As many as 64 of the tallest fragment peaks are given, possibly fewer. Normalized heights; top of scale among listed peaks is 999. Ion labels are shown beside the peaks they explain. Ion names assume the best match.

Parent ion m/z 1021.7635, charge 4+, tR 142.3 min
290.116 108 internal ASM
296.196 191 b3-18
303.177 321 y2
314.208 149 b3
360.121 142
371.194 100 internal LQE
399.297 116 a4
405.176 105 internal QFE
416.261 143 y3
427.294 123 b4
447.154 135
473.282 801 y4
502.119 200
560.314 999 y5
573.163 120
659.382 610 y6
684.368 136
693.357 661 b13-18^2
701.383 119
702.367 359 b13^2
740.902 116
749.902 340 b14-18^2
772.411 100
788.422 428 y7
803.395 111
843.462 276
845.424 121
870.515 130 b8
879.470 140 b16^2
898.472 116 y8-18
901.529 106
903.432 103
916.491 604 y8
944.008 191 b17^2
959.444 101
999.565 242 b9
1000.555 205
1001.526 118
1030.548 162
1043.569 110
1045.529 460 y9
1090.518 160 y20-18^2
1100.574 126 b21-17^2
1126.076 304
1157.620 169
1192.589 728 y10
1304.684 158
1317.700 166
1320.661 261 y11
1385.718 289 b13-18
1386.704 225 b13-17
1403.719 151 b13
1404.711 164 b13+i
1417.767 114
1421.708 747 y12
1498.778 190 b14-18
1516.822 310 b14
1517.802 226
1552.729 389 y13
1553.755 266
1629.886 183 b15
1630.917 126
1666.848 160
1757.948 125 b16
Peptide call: ISLISDKLESTESILQEATASMALMTQFEQEVSGLQR
Match probability: 0.99
Mods: none
Elemental formula: C174H291N45O63S2
Calculated mass: 4083.0392 Da
Precursor error: -3.5 ppm
Intensity explained: 73%
Cleavages seen: 21 of 36
Species: Cricetulus griseus
Precursor neutral mass: 4083.025 Da
Residues the ladder does not order: I1-L3, S5-L8, S10-S13, A18-L24, Q36-R37

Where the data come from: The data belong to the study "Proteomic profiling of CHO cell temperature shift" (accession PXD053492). The sample derives from Cricetulus griseus. Sample conditions: strain: CHO-K1 (monoclonal antibody producing); material: cells; medium: SFM-II; treatment: temperature shift to 31 °C. Proteins were subjected to digestion with trypsin. Mass spectrometer: Orbitrap Eclipse. Fragmentation method: HCD.